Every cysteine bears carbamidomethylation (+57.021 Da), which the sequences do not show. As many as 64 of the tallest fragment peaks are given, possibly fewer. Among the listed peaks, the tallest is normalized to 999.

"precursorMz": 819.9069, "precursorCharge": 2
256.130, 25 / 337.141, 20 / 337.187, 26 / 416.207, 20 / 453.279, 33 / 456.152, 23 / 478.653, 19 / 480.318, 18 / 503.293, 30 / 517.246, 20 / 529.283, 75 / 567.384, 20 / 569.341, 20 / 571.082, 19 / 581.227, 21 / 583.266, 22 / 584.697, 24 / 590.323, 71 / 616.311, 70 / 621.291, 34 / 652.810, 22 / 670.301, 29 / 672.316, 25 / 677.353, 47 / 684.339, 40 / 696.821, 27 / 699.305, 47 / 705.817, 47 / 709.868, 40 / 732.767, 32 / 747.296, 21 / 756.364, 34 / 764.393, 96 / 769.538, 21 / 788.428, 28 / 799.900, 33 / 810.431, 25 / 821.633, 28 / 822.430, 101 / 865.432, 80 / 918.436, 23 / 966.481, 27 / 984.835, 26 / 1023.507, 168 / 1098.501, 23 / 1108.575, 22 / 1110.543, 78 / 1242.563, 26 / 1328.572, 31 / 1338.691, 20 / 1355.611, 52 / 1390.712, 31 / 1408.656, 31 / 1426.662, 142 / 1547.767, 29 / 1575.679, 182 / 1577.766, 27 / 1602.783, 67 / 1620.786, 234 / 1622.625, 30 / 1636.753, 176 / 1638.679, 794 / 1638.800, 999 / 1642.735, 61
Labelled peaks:
* 503.293 = y4
* 590.323 = y5 +S
* 677.353 = y6 +S
* 764.393 = y7 +S
* 865.432 = y8 +T
* 966.481 = y9 +T
* 1023.507 = y10 +G
* 1110.543 = y11 +S
* 621.291 = y12 2+ +M
* 1355.611 = y13 +N
* 1426.662 = y14 +A
* 529.283 = b5
* 616.311 = b6 +S
* 1408.656 = y14-H2O
* 756.364 = b8-H2O
* 1638.800 = p
Proposed sequence: LVANMSGTTSSSSLQR - 0.99
Share of listed intensity explained: 43%; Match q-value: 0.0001; Source protein: Biorientation of chromosomes in cell division protein 1-like 1 (Bod1l, E9Q6J5); Position in protein: 1082-1097; Precursor neutral mass: 1637.799 Da

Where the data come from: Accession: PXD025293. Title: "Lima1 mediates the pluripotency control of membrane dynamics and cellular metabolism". This sample is of Mus musculus origin. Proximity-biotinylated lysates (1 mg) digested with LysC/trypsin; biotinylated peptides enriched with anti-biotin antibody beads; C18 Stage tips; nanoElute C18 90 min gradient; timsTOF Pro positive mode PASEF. Experimental condition: treatment: proximity-dependent biotinylation of Lima1 interactors; extract: anti-biotin antibody enrichment of biotinylated peptides. The enzyme used for digestion was trypsin. Spectrometer: timsTOF Pro. Processing: isotope clusters collapsed and converted to charge 1; other peaks left as measured.